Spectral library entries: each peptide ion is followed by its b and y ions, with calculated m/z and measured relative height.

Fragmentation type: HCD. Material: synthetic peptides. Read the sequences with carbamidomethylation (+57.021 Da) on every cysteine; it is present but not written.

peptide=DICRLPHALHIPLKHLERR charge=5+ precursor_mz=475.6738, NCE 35
166.114/300 y2++;
175.119/1899 y1;
229.118/700 b2;
273.129/100 b4++;
287.177/100 y4++;
331.220/600 y2;
350.217/3899 y8+++;
355.706/900 y5++;
387.912/100 y9+++;
405.213/500 b10+++;
419.754/1999 y6++;
446.727/1600 b7++;
460.263/200 y3;
476.296/2900 y7++;
482.245/2700 b8++;
494.972/100 y12+++;
524.822/9999 y8++;
538.787/1700 b9++;
540.658/200 y13+++;
545.250/300 b4;
573.347/300 y4;
581.364/400 y9++;
607.317/1500 b10++;
649.894/300 y10++;
658.334/300 b5;
706.436/200 y11++;
710.406/100 y5;
741.954/100 y12++;
963.483/200 b8;
1076.567/700 b9

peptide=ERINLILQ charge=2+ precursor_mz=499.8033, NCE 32
147.076/9599 y1;
257.143/100 b4++;
260.160/5200 y2;
286.151/300 b2;
313.685/300 b5++;
399.235/200 b3;
513.278/1800 b4;
626.362/8398 b5;
739.446/9999 b6;
852.530/4599 b7

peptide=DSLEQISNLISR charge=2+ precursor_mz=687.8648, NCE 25
175.119/700 y1;
203.066/700 b2;
262.151/3701 y2;
316.150/1600 b3;
375.235/2199 y3;
445.193/3300 b4;
465.772/600 y8++;
488.319/1000 y4;
530.293/700 y9++;
573.251/2500 b5;
586.835/1200 y10++;
602.362/1700 y5;
686.336/2199 b6;
689.394/9999 y6;
773.368/400 b7;
802.478/4799 y7;
887.411/100 b8;
930.537/4399 y8;
1000.495/800 b9;
1059.579/2300 y9;
1113.579/300 b10;
1172.663/100 y10

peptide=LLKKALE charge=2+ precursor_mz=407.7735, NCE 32
148.060/3401 y1;
227.175/1000 b2;
242.186/1100 b4++;
261.145/700 y2;
294.689/300 y5++;
332.182/100 y3;
334.247/200 b6++;
351.231/1999 y6++;
355.270/100 b3;
460.277/3401 y4;
483.365/200 b4;
554.402/3000 b5;
588.372/9999 y5;
667.487/700 b6;
701.456/3798 y6

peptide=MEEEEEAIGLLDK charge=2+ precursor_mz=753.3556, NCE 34
147.113/1800 y1;
261.090/7900 b2;
262.140/4799 y2;
375.224/4199 y3;
390.133/2500 b3;
488.308/1700 y4;
519.176/700 b4;
545.329/9999 y5;
648.218/300 b5;
658.413/3798 y6;
729.451/4299 y7;
858.493/3100 y8;
987.536/3000 y9;
1116.578/1899 y10;
1245.621/2600 y11;
1374.663/800 y12

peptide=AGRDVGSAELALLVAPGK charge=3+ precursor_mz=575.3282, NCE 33
147.113/1300 y1;
204.134/1000 y2;
301.187/9999 y3;
357.680/400 b8++;
372.224/3999 y4;
400.194/200 b4;
422.201/2300 b9++;
471.293/3000 y5;
478.743/2199 b10++;
499.262/200 b5;
514.262/1600 b11++;
541.334/100 y11++;
556.284/400 b6;
570.804/400 b12++;
584.377/2900 y6;
643.316/1000 b7;
697.461/2400 y7;
714.353/1899 b8;
768.498/1899 y8;
843.396/6899 b9;
881.582/400 y9;
956.480/1000 b10;
1027.517/2300 b11;
1140.601/800 b12

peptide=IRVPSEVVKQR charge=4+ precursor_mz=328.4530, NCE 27
135.600/208 b2++;
175.119/1875 y1;
185.134/208 b3++;
216.140/417 y3++;
233.660/104 b4++;
265.674/1250 y4++;
270.192/9999 b2;
303.178/3332 y2;
314.850/2291 y8+++;
369.261/7397 b3;
379.730/1562 y6++;
399.907/3855 y10+++;
423.246/6147 y7++;
431.272/7812 y3;
471.772/5000 y8++;
521.306/208 y9++;
530.341/7499 y4;
553.346/417 b5;
629.409/3645 y5;
682.388/521 b6;
758.452/1354 y6;
845.484/2500 y7

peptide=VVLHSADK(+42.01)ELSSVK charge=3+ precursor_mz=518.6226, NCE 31
147.113/2800 y1;
199.144/2800 b2;
246.181/1300 y2;
267.168/300 y5++;
333.213/2199 y3;
416.742/1300 y7++;
420.245/7699 y4;
446.748/900 b8++;
449.287/1500 b4;
474.256/100 y8++;
511.269/900 b9++;
533.329/9999 y5;
536.319/1100 b5;
567.811/100 b10++;
607.356/1100 b6;
611.327/100 b11++;
621.820/8398 y11++;
662.372/6899 y6;
678.362/7997 y12++;
704.378/400 b13++;
722.383/3501 b7;
727.896/5497 y13++;
832.477/1500 y7;
892.489/2600 b8;
947.504/1500 y8;
1018.542/1500 y9;
1021.531/3000 b9;
1105.573/7299 y10;
1242.632/500 y11

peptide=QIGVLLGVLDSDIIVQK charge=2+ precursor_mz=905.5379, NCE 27
147.113/500 y1;
242.150/2199 b2;
275.171/1500 y2;
299.171/1899 b3;
374.240/2400 y3;
398.240/3501 b4;
487.324/1500 y4;
511.324/2900 b5;
600.408/900 y5;
624.408/1999 b6;
650.380/200 y12++;
681.429/700 b7;
706.922/300 y13++;
715.435/300 y6;
780.498/1100 b8;
802.467/1300 y7;
893.582/400 b9;
917.494/2700 y8;
1008.609/200 b10;
1030.578/4599 y9;
1129.646/1800 y10;
1186.668/9999 y11;
1210.668/200 b12;
1299.752/4599 y12;
1323.752/300 b13;
1412.836/3300 y13;
1436.836/200 b14;
1511.904/300 y14;
1568.926/1600 y15

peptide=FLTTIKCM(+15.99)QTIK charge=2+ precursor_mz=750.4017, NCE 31
147.113/4399 y1;
260.197/2600 y2;
261.160/9999 b2;
361.245/1600 y3;
362.207/2900 b3;
462.736/1300 y7++;
463.255/1800 b4;
489.303/800 y4;
519.278/1000 y8++;
569.802/2600 y9++;
576.339/800 b5;
620.325/7402 y10++;
636.339/1300 y5;
676.867/2700 y11++;
796.369/4399 y6;
864.465/500 b7;
924.464/6899 y7;
1011.500/500 b8;
1037.548/2400 y8;
1138.596/2300 y9;
1239.644/2900 y10;
1353.691/300 b11

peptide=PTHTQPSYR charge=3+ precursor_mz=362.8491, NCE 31
168.587/600 b3++;
175.119/3401 y1;
219.111/400 b4++;
261.637/1800 y4++;
283.140/800 b5++;
336.167/900 b3;
338.182/1300 y2;
425.214/3798 y3;
437.214/700 b4;
522.267/9999 y4;
650.326/300 y5;
751.373/900 y6

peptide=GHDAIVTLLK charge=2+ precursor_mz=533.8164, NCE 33
147.113/3501 y1;
195.088/9999 b2;
260.197/2800 y2;
310.115/2900 b3;
347.680/300 b7++;
373.281/1100 y3;
381.152/2400 b4;
474.329/1800 y4;
494.236/1999 b5;
505.306/1999 y9++;
573.397/1500 y5;
593.304/1300 b6;
686.481/1100 y6;
694.352/2099 b7;
757.518/2099 y7;
807.436/1400 b8;
872.545/5497 y8;
920.520/300 b9